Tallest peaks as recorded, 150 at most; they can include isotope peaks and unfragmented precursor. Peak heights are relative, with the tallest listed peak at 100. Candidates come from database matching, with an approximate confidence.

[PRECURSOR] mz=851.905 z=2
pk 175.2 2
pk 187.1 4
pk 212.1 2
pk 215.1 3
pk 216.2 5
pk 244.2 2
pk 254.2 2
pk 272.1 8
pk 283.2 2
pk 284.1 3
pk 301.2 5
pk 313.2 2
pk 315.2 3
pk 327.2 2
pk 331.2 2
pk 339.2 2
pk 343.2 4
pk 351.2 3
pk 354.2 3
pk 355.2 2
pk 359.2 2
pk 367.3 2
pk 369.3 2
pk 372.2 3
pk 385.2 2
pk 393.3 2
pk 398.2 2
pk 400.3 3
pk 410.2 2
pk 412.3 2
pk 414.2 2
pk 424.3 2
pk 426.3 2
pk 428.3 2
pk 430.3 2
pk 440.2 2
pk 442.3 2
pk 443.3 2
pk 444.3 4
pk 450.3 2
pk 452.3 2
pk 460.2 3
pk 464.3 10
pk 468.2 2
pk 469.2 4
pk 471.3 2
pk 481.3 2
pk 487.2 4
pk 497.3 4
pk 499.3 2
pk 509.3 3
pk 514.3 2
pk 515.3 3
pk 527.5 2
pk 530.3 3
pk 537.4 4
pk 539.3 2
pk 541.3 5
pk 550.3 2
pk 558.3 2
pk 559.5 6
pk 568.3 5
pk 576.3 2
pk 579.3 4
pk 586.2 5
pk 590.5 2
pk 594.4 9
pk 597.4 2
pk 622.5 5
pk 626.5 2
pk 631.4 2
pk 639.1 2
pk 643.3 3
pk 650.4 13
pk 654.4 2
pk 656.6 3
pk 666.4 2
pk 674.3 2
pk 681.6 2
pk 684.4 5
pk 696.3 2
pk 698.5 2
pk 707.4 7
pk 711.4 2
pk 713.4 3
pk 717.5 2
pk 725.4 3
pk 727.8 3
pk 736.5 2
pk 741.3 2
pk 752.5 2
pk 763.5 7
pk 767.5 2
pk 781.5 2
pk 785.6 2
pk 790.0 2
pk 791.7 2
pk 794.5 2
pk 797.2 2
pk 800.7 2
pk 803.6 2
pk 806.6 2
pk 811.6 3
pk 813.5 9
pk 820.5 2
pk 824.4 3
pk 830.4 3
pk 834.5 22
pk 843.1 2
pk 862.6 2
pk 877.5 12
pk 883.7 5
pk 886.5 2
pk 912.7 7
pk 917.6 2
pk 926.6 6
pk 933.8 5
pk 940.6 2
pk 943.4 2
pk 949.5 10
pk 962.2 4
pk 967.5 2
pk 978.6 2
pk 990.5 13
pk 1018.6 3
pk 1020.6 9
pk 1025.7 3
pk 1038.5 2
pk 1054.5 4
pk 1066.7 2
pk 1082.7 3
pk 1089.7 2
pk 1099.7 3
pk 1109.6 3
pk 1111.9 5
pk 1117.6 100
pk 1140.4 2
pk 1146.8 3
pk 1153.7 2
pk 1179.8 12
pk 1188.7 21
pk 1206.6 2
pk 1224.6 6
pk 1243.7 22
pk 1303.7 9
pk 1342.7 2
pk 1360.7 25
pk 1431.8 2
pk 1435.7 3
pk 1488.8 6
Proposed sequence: DVGAGDAPADAIADAFAR [0.99]
Mods: none
Explained intensity: 45%
Bonds covered: 15 of 17
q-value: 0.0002
Precursor neutral mass: 1701.795 Da
Residues the ladder does not order: D1-V2, F16-A17
Assigned peaks:
* 175.2 = y1
* 187.1 = a2
* 215.1 = b2
* 244.2 = a3
* 254.2 = b3-H2O
* 272.1 = b3
* 315.2 = a4
* 343.2 = b4
* 372.2 = a5
* 393.3 = y3
* 400.3 = b5
* 464.3 = y4
* 487.2 = a6
* 497.3 = b6-H2O
* 515.3 = b6
* 558.3 = a7
* 568.3 = b7-H2O
* 579.3 = y5
* 586.2 = b7
* 650.4 = y6
* 763.5 = y7
* 834.5 = y8
* 949.5 = y9
* 1020.6 = y10
* 1099.7 = y11-H2O
* 1117.6 = y11
* 1188.7 = y12
* 1303.7 = y13
* 1342.7 = y14-H2O
* 1360.7 = y14
* 1431.8 = y15
* 1488.8 = y16

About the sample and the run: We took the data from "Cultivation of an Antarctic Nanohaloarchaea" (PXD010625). Sample details: run type: fraction series; organism: Candidatus Nanohaloarchaeum antarcticus with Halorubrum lacusprofundi (enrichment co-culture); material: cells (whole cell protein extract); extract: SDS-PAGE gel slice, in-gel trypsin digest; fraction: gel slice 95-175 kDa. The sample was digested using trypsin. The instrument was Orbitrap Fusion Lumos. Fragments were measured at unit resolution, so match them within 0.5 m/z.